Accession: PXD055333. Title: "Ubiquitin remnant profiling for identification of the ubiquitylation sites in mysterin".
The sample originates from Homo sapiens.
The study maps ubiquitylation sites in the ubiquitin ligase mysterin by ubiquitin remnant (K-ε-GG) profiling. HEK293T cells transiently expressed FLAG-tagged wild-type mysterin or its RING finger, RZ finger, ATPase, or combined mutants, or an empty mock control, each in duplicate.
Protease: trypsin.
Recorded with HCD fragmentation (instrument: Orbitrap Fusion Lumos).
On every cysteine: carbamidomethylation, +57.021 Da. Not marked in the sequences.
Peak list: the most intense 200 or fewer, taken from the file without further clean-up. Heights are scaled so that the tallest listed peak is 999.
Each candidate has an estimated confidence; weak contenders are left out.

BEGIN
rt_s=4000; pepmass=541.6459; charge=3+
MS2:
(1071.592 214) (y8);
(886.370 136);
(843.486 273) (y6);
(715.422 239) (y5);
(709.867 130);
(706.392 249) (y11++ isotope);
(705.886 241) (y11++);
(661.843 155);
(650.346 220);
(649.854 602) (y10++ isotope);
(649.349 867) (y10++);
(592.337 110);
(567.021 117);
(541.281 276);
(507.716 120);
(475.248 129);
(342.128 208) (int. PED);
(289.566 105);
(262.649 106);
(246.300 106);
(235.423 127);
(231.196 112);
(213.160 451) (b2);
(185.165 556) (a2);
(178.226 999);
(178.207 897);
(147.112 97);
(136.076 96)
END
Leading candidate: IVLPEDLQLK[+114.0429]NAR, 90%
Formula: C71H123N21O22
Calculated monoisotopic mass: 1621.9152 Da
Mass error: +0.4 ppm
Share of listed intensity explained: 49%
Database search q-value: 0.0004
Taxon: Homo sapiens
Precursor neutral mass: 1621.916 Da